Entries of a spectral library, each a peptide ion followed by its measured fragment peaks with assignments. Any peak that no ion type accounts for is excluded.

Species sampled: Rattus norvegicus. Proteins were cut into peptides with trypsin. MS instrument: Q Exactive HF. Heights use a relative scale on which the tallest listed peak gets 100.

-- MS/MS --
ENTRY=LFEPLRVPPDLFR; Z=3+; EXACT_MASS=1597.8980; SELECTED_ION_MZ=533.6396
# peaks
112.087; 5 <Imm-R-NH3>
120.081; 100 <Imm-F>
158.092; 7 <y1-NH3>
175.118; 34 <y1>
183.149; 14 <internal PL-CO>
197.125; 3 <internal VP>
201.123; 15 <internal DL-CO>
211.143; 4 <internal PL>
229.118; 8 <internal DL>
233.164; 55 <a2>
249.123; 9 <internal FE-CO>
261.158; 19 <b2>
277.117; 7 <internal FE>
326.170; 5 <internal PDL>
367.244; 4 <internal PLR>
372.706; 7 <y6 2+>
435.268; 30 <y3>
605.356; 87 <y10 2+>
647.347; 10 <y5>
660.871; 14 <y11-H2O 2+>
669.877; 37 <y11 2+>
743.411; 43 <y12 2+>
843.468; 9 <y7>
Conf.: 0.99

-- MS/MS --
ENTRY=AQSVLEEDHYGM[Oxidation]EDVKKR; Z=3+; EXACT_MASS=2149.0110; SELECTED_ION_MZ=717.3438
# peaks
172.107; 13 <a2>
175.118; 77 <y1>
183.076; 61 <b2-NH3>
187.107; 17 <internal SV>
200.103; 87 <b2>
201.104; 13 <b2 13C>
269.124; 47 <b3-H2O>
287.134; 31 <b3>
368.190; 13 <b4-H2O>
530.374; 30 <y4>
607.817; 22 <y10-CH4SO 2+>
639.812; 33 <y10 2+>
688.812; 11 <y11-NH3 2+>
761.853; 22 <y12 2+>
817.357; 13 <y13-H2O 2+>
826.370; 23 <y13 2+>
850.911; 52 <y14-CH4SO 2+>
882.921; 57 <y14 2+>
900.441; 18 <y15-CH4SO 2+>
900.943; 27 <y15-CH4SO 2+ 13C>
914.498; 29 <y8-CH4SO>
932.456; 22 <y15 2+>
943.963; 75 <y16-CH4SO 2+>
944.471; 100 <y16-CH4SO 2+ 13C>
975.964; 75 <y16 2+>
978.495; 29 <y8>
1077.569; 31 <y9-CH4SO>
1141.561; 26 <y9>
Conf.: 0.99

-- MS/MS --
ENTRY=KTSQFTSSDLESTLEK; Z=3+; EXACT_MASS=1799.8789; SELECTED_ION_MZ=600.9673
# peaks
129.102; 66 <y1-H2O>
130.086; 13 <y1-NH3>
147.112; 29 <y1>
171.076; 13 <internal TS-H2O>
175.072; 9 <internal SS>
189.087; 12 <internal TS>
203.066; 9 <internal SD>
215.139; 17 <internal TL>
216.098; 13 <internal SQ>
243.133; 18 <internal LE>
258.144; 25 <y2-H2O>
276.156; 24 <y2>
381.692; 12 <b7-H2O 2+>
389.239; 21 <y3>
428.213; 13 <b4-NH3>
445.244; 23 <b4>
464.215; 10 <internal TSQF>
490.287; 24 <y4>
577.318; 77 <y5>
592.310; 34 <b5>
675.345; 11 <b6-H2O>
688.361; 28 <y6-H2O>
693.357; 19 <b6>
706.362; 100 <y6>
780.385; 8 <b7>
819.446; 37 <y7>
934.475; 25 <y8>
964.433; 12 <b9-H2O>
965.441; 13 <b9-H2O 13C>
982.445; 69 <b9>
1021.510; 18 <y9>
1108.527; 18 <y10>
Conf.: 0.99